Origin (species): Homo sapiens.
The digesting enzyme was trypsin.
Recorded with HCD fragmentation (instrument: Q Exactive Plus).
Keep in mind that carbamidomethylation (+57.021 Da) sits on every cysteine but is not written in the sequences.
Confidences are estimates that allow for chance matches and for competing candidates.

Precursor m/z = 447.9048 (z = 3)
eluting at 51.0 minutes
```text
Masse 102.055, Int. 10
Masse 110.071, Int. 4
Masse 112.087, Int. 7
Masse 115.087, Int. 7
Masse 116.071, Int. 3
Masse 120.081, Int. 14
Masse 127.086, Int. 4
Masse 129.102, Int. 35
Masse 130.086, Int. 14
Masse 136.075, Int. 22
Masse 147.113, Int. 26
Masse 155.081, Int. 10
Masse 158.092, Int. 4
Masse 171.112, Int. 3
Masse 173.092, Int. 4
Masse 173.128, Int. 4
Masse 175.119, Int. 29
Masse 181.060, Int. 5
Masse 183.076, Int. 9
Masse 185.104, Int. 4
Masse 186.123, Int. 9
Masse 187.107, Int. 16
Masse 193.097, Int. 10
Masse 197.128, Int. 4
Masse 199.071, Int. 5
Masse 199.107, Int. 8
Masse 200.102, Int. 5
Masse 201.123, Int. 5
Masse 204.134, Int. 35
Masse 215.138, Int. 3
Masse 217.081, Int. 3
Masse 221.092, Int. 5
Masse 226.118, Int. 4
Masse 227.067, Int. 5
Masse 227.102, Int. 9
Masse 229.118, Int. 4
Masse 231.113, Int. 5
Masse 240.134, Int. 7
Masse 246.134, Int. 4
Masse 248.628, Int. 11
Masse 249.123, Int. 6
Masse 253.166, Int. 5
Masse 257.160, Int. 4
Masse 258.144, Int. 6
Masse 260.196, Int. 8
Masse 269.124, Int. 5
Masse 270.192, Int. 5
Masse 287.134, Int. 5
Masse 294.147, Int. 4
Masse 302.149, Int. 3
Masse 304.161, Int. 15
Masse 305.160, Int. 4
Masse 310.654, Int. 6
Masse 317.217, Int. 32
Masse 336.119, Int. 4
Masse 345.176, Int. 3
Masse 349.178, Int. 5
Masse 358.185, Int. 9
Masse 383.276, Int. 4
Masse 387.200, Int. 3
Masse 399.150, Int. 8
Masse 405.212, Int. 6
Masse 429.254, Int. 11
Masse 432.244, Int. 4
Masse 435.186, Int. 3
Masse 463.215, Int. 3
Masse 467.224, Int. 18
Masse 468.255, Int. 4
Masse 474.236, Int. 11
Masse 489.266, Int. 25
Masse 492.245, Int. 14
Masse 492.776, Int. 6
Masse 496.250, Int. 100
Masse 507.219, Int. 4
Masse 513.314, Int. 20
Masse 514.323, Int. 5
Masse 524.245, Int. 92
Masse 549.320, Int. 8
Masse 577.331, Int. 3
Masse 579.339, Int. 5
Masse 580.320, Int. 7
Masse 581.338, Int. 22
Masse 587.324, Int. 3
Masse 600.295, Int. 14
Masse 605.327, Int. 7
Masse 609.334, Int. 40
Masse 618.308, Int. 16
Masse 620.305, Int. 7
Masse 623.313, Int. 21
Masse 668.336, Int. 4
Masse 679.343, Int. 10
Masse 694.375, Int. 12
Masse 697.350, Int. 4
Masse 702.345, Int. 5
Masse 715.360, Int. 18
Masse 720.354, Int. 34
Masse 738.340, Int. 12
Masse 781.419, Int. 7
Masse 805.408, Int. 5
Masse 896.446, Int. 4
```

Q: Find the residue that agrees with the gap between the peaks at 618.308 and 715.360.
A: A gap of 97.052 fits proline (P), residue mass 97.053.

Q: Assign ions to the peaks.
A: 147.113 -> y1 | 204.134 -> y2 | 317.217 -> y3 | 432.244 -> y4 | 489.266 -> y5 | 618.308 -> y6 | 715.360 -> y7 | 358.185 -> y7²⁺ | 492.776 -> y9²⁺ | 549.320 -> y10²⁺ | 129.102 -> y1-H2O | 130.086 -> y1-NH3 | 186.123 -> y2-H2O | 187.107 -> y2-NH3 | 600.295 -> y6-H2O | 697.350 -> y7-H2O | 349.178 -> y7-H2O²⁺ | 227.067 -> b2-H2O | 496.250 -> b4-H2O | 248.628 -> b4-H2O²⁺ | 249.123 -> b4-NH3²⁺ | 609.334 -> b5-H2O | 102.055 -> a1 | 217.081 -> a2 | 383.276 -> int LRL | 399.150 -> int PEGD | 112.087 -> R-NH3 immonium

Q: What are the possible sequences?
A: EDLRLPEGDLGK, confident
Likely also present: KEFSIDVGYER, 3+, precursor 448.23. Ions: 175.119 -> y1 | 258.144 -> b2 | 304.161 -> y2 | 405.212 -> b3 | 467.224 -> y3 | 492.245 -> b4 | 524.245 -> y4 | 605.327 -> b5 | 623.313 -> y5 | 720.354 -> b6 | 738.340 -> y6